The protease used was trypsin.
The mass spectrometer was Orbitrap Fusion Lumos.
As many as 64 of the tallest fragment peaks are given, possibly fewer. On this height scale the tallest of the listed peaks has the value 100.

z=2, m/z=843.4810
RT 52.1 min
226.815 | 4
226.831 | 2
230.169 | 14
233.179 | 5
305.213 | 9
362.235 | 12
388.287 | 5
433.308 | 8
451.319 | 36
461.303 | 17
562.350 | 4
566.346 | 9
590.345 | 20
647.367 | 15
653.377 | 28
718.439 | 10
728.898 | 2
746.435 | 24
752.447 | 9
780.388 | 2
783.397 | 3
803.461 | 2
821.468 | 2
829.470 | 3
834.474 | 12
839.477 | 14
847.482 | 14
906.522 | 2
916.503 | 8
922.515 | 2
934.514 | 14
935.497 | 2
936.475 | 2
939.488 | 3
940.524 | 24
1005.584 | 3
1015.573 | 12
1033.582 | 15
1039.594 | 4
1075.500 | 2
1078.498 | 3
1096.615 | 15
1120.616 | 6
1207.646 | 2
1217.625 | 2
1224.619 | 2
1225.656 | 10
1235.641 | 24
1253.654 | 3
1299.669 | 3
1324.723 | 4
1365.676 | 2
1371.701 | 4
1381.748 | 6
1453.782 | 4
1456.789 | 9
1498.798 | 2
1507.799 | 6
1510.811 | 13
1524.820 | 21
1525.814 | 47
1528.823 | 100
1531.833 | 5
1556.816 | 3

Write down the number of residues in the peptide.
It has 11 residues.

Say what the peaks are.
451.319: y1 +K[TMTpro]; 566.346: y2 +D; 653.377: y3 +S; 752.447: y4 +V; 839.477: y5 +S; 940.524: y6 +T; 1039.594: y7 +V; 1096.615: y8 +G; 1225.656: y9 +E; 1324.723: y10 +V; 362.235: b1 +[TMTpro]-G; 461.303: b2 +V; 590.345: b3 +E; 647.367: b4 +G; 746.435: b5 +V; 847.482: b6 +T; 934.514: b7 +S; 1033.582: b8 +V; 1120.616: b9 +S; 1235.641: b10 +D; 821.468: y5-H2O; 922.515: y6-H2O; 1207.646: y9-H2O; 829.470: b6-H2O; 916.503: b7-H2O; 1015.573: b8-H2O; 1217.625: b10-H2O; 433.308: a2; 562.350: a3; 718.439: a5; 906.522: a7; 1005.584: a8; 834.474: prec-H2O++; 305.213: tag ion

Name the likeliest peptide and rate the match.
[TMTpro]-GVEGVTSVSDK[TMTpro]
Confidence: firm

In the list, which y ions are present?
y1, y2, y3, y4, y5, y6, y7, y8, y9 and y10.

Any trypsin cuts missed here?
No missed sites.

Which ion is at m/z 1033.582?
m/z 1033.582 is due to b8, that is, the first 8 residues (GVEGVTSV), charge 1+.